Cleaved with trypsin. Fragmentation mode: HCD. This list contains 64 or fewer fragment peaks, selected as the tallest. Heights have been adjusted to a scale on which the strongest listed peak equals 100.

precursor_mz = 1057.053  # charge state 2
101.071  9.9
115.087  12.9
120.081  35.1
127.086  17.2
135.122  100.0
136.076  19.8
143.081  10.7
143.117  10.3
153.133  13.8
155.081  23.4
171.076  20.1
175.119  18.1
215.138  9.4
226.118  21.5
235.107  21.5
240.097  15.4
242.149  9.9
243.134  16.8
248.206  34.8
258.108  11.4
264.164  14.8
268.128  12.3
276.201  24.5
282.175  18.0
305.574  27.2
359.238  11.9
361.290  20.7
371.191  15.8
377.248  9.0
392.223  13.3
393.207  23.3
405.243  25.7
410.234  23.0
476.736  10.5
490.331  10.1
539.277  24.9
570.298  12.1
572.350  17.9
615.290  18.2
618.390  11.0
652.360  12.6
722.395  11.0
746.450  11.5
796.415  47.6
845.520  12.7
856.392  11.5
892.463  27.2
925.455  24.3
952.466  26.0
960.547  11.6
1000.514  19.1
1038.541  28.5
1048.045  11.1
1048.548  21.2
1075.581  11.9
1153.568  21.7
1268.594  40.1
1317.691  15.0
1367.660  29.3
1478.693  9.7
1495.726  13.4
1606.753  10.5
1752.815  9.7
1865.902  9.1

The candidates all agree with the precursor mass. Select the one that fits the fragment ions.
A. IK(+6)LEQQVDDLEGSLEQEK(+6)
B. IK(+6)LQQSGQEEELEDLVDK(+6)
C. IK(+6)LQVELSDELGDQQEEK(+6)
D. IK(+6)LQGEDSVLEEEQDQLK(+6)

A; IK(+6)LEQQVDDLEGSLEQEK(+6).

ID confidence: very high
Peak assignments: imm. Q = 101.071, y1-H2O = 135.122, y1 = 153.133, int. LE-CO = 215.138, int. EQ-H2O = 240.097, int. LE = 243.134, b2 = 248.206, int. EQ = 258.108, y2-H2O = 264.164, y2 = 282.175, int. K(+6)LE-H2O = 359.238, b3 = 361.290, int. LEQ = 371.191, int. K(+6)LE = 377.248, y3-H2O = 392.223, y3-NH3 = 393.207, y3 = 410.234, b4 = 490.331, y4 = 539.277, b5 = 618.390, y5 = 652.360, b6 = 746.450, y7 = 796.415, b7 = 845.520, y8 = 925.455, b8 = 960.547, y17^2+ = 1000.514, y9 = 1038.541, precursor-H2O^2+ = 1048.045, precursor-NH3^2+ = 1048.548, b9 = 1075.581, y10 = 1153.568, y11 = 1268.594, b11 = 1317.691, y12 = 1367.660, y13-NH3 = 1478.693, y13 = 1495.726, y14-NH3 = 1606.753, y15 = 1752.815, y16 = 1865.902